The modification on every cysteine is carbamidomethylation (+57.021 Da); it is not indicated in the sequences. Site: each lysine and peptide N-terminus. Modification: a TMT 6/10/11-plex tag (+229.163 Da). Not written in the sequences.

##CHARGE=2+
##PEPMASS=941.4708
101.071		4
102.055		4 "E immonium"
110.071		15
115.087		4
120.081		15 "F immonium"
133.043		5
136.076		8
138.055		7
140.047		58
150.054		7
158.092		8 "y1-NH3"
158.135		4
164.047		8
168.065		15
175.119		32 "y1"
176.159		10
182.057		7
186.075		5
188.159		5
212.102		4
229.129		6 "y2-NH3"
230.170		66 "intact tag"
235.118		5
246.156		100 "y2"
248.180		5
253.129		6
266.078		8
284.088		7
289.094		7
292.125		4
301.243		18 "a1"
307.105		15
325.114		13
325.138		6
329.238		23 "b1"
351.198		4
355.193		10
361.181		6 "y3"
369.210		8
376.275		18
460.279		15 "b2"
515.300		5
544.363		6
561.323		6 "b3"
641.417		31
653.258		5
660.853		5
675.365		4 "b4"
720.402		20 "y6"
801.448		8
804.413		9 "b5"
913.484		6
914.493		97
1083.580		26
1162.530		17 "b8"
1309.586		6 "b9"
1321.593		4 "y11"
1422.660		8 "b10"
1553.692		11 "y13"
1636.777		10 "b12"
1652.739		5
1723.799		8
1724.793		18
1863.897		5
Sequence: VMTNQ(deam)ENDFLVDAR
ID confidence: strong, 85%
Mods: deamidation on Q5
Calculated monoisotopic mass: 1880.9141 Da
Share of listed intensity explained: 43%
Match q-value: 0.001
From protein: Calponin-homology (CH) domain-containing protein (NEMVEDRAFT_v1g239614, A7RNL3)
Location: 1880-1893
Order not fixed by the main ion series: E6-D8

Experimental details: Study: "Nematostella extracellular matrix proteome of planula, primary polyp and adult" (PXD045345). Derived from Nematostella vectensis. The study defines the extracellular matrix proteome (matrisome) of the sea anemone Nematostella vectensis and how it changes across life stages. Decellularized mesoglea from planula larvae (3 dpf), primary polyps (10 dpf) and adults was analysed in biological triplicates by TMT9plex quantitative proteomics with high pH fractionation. The proteins were cleaved with trypsin. Instrument = Q Exactive.